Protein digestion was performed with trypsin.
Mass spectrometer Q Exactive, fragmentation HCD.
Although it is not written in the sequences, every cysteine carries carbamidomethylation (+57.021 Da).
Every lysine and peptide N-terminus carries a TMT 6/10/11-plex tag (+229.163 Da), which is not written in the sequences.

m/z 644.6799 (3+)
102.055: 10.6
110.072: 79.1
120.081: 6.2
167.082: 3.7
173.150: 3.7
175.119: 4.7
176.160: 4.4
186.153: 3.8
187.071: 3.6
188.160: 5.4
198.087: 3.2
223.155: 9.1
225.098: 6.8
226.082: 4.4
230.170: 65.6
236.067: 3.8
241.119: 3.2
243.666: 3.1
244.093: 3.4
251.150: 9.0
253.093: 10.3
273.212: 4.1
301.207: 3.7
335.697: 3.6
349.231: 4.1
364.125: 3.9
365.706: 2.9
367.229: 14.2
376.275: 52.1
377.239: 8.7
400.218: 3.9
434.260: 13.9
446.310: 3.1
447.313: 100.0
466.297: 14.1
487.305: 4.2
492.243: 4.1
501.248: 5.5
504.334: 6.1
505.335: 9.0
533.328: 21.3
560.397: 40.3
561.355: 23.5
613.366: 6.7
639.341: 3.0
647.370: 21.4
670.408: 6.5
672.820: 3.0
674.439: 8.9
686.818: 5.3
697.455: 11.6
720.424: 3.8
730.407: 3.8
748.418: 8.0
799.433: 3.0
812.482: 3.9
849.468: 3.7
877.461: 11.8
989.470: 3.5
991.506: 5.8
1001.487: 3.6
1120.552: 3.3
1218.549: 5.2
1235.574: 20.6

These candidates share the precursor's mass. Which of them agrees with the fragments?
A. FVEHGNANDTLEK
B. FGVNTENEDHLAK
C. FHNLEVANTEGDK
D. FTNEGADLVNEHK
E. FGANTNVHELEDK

Result: B, FGVNTENEDHLAK. The b and y ion matches total 4 for A, 16 for B, 2 for C, 2 for D and 3 for E.

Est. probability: 99%
Identified fragments: 102.055: immonium E, 110.072: immonium H, 120.081: immonium F, 223.155: int(HL-CO), 225.098: int(DH-CO), 226.082: int(EN-H2O), 230.170: cleaved tag, 244.093: int(EN), 251.150: int(HL), 253.093: int(DH), 349.231: y4++, 376.275: y1, 377.239: b1, 434.260: b2, 447.313: y2, 505.335: a3, 533.328: b3, 560.397: y3, 647.370: b4, 686.818: b10++, 697.455: y4, 720.424: a5, 730.407: b5-H2O, 748.418: b5, 812.482: y5, 849.468: a6, 877.461: b6, 991.506: b7, 1120.552: b8, 1218.549: b9-NH3, 1235.574: b9